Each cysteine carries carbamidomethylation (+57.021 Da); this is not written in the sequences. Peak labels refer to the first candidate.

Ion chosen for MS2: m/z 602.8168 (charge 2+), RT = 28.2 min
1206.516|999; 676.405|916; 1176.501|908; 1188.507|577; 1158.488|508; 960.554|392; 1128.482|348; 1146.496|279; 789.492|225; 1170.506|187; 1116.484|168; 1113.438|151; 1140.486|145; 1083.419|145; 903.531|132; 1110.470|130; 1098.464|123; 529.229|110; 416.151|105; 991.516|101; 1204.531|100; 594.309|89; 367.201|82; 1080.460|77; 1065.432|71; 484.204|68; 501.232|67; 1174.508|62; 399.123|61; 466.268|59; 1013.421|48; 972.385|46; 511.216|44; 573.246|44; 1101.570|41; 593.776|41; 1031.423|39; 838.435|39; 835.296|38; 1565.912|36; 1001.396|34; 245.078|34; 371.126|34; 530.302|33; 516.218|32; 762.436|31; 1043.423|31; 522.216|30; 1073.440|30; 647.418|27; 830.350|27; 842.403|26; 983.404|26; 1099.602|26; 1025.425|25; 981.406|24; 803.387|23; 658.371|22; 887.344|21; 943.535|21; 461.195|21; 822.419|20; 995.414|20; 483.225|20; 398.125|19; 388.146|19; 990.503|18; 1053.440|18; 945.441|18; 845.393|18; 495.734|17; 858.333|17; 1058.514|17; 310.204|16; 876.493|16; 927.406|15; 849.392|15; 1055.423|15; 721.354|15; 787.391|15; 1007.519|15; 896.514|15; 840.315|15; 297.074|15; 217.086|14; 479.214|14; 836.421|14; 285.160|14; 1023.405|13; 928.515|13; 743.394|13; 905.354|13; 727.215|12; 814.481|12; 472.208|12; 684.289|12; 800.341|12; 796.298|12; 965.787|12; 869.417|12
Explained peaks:
* 367.201 = y3 +GYK
* 466.268 = y4 +V
* 676.405 = y6 +PL
* 789.492 = y7 +L
* 903.531 = y8 +N
* 960.554 = y9 +G
* 245.078 = b2 +DE
* 529.229 = b5 +GNL
* 838.435 = b8 +PLV
* 1058.514 = b10 +GY
* 943.535 = y9-NH3
* 511.216 = b5-H2O
* 721.354 = b7-H2O
* 217.086 = a2
* 501.232 = a5
* 594.309 = precursor-NH3²⁺
* 530.302 = int(PLVGY)
Plausible peptides: {"DEGNLPLVGYK": "99%"}
Monoisotopic mass: 1203.6136 Da; Precursor error: +4.6 ppm; Matched intensity: 26%; Bonds covered: 7 of 10; Observed mass: 1203.619 Da

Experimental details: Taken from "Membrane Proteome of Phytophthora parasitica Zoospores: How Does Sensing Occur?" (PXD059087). Organism: Phytophthora nicotianae. Sample details: material: zoospore flagella membrane fraction; time: zoospore stage; medium: V8 liquid medium, then 2% water agar for 7 days, zoospores released in water; extract: membrane-enriched (Mem-PER), SDS-PAGE gel band in-gel tryptic digest. The proteins underwent trypsin digestion. The instrument was timsTOF Pro.